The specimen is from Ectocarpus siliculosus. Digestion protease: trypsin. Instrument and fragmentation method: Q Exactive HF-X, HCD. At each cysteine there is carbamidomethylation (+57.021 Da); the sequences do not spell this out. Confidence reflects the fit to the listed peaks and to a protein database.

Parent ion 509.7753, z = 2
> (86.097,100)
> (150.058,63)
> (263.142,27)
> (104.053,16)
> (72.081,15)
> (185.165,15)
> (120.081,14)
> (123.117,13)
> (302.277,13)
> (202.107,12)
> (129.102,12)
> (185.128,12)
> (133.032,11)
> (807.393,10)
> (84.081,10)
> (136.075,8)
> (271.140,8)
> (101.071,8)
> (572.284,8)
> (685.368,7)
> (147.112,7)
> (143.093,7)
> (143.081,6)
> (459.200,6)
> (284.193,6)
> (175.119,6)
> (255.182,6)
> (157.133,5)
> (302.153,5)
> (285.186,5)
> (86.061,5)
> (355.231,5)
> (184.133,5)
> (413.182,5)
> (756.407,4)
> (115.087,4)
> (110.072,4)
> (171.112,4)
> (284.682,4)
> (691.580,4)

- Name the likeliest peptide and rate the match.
  1) AAQMGILALM | 99%

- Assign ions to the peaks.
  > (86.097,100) [Imm-L/I]
> (150.058,63) [y1]
> (263.142,27) [y2]
> (104.053,16) [Imm-M]
> (72.081,15) [?]
> (185.165,15) [?]
> (120.081,14) [?]
> (123.117,13) [?]
> (302.277,13) [?]
> (202.107,12) [?]
> (129.102,12) [?]
> (185.128,12) [int(LA)]
> (133.032,11) [?]
> (807.393,10) [?]
> (84.081,10) [?]
> (136.075,8) [?]
> (271.140,8) [b3]
> (101.071,8) [Imm-Q]
> (572.284,8) [b6]
> (685.368,7) [b7]
> (147.112,7) [?]
> (143.093,7) [?]
> (143.081,6) [b2]
> (459.200,6) [b5]
> (284.193,6) [?]
> (175.119,6) [?]
> (255.182,6) [?]
> (157.133,5) [int(LA-CO)]
> (302.153,5) [int(MGI)]
> (285.186,5) [?]
> (86.061,5) [?]
> (355.231,5) [int(GILA)]
> (184.133,5) [?]
> (413.182,5) [?]
> (756.407,4) [b8]
> (115.087,4) [a2]
> (110.072,4) [?]
> (171.112,4) [int(GI)]
> (284.682,4) [?]
> (691.580,4) [?]

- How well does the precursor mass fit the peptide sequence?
  Computed m/z 509.7748, giving +0.9 ppm error.